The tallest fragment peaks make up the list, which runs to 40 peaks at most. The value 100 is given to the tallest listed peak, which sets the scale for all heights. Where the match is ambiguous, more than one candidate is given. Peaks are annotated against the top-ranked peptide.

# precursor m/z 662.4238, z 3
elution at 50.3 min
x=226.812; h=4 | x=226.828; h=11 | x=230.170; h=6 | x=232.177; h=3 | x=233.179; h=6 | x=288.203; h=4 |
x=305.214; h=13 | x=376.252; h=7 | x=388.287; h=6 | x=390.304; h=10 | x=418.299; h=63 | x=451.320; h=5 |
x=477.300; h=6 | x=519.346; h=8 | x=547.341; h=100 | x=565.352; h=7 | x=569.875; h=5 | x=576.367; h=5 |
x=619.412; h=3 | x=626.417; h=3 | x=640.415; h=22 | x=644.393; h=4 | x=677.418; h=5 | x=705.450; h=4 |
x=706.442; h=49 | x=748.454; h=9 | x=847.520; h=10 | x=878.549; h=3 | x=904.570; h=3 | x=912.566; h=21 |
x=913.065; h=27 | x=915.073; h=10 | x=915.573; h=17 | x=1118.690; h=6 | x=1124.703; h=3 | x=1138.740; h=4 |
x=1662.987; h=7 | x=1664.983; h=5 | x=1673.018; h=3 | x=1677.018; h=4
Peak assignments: 451.320 -> y1 +K(+304.21); 706.442 -> y4 +PGT; 1138.740 -> y5 +K(+304.21); 569.875 -> y5++; 619.412 -> y6++ +V; 705.450 -> y8++ +TA; 376.252 -> b1 +(+304.21)-A; 477.300 -> b2 +T; 576.367 -> b3 +V; 677.418 -> b4 +T; 748.454 -> b5 +A; 847.520 -> b6 +V; 640.415 -> b7++ +K(+304.21); 305.214 -> tag ion
Putative IDs:
#1 (+304.21)-ATVTAVK(+304.21)PGTK(+304.21) [99%]
Formula: C71[13C]21H160N16[15N]6O24
Calculated monoisotopic mass: 1984.2502 Da
Precursor error: -0.3 ppm
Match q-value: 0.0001
Source protein: Peptidase T (pepT, Q6MJ83)
Position in protein: 66-76
Residues whose order the peaks leave open: P8-T10

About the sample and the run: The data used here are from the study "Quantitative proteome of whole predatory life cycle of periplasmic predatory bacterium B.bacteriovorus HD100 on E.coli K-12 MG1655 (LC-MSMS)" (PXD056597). Species of origin: Bdellovibrio bacteriovorus HD100. The sample: strain: HD100 and K-12 MG1655; material: cell pellet; genotype: wild type; medium: Ca/HEPES buffer. Enzymatic digestion was performed using trypsin. MS used: Orbitrap Fusion Lumos.